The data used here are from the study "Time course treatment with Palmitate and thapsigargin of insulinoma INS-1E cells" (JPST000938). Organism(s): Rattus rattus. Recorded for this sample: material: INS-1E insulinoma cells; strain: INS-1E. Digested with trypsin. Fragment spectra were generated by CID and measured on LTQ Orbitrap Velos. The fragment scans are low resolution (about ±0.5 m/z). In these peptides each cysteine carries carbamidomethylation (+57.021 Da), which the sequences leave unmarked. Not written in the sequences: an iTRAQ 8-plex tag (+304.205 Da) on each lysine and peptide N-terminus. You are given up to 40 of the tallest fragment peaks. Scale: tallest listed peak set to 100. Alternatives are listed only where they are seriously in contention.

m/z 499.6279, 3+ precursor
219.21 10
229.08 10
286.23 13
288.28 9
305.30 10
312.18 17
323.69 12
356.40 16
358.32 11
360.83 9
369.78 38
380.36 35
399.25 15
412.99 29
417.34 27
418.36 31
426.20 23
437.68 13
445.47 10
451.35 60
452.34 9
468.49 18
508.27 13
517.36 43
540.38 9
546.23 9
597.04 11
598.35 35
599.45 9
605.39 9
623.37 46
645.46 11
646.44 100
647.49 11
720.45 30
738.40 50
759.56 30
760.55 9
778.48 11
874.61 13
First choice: LVEIDN[+0.9840]GK [firm]
Monoisotopic mass: 1495.8707 Da
Backbone bonds with an ion: 7 of 7
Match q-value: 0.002
Neutral mass: 1495.862 Da
Fragment matches:
| m/z | ion |
|---|---|
| 451.35 | y1 |
| 508.27 | y2 |
| 623.37 | y3 |
| 312.18 | y3^2 |
| 738.40 | y4 |
| 369.78 | y4^2 |
| 426.20 | y5^2 |
| 540.38 | y7^2 |
| 418.36 | b1 |
| 517.36 | b2 |
| 646.44 | b3 |
| 759.56 | b4 |
| 380.36 | b4^2 |
| 874.61 | b5 |
| 437.68 | b5^2 |
| 605.39 | y3-18 |
| 720.45 | y4-18 |
| 360.83 | y4-18^2 |
| 452.34 | y1+i |
| 647.49 | b3+i |
| 760.55 | b4+i |